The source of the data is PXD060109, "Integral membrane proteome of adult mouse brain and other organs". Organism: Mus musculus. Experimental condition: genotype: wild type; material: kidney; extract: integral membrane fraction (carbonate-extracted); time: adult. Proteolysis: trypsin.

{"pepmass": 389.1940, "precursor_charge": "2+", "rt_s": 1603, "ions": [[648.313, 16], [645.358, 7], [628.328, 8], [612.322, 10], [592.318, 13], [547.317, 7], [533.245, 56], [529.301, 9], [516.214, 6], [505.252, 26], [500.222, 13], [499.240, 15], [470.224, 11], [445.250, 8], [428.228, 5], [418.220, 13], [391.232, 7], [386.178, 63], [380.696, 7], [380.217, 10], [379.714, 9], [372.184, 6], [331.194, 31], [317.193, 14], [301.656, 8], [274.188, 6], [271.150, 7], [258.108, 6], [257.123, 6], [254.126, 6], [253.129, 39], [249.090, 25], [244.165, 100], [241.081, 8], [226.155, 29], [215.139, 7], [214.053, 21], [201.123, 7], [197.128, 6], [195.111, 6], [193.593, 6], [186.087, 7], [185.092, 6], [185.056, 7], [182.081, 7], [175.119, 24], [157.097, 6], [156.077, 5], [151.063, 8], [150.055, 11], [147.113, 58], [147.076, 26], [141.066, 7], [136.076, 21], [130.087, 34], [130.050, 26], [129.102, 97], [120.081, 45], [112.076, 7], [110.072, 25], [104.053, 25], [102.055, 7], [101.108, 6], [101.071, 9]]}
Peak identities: immonium K = 101.108, immonium M = 104.053, y_1-H2O = 129.102, y_1-NH3 = 130.087, y_1 = 147.113, b_2-CH4SO = 185.092, y_2-H2O = 226.155, y_2 = 244.165, b_2 = 249.090, b_5-CH4SO = 470.224, b_5-H2O = 516.214, y_5 = 529.301
Peptide candidates:
#1 TM(ox)LGDPK | fairly confident
Precursor error: -0.5 ppm
Bonds covered: 3 of 6
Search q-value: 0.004
Protein match: Glutathione hydrolase 1 proenzyme (Ggt1, Q60928)
Residues: 327-333
Measured neutral mass: 776.373 Da
Order not fixed by the main ion series: T1-M2, L3-D5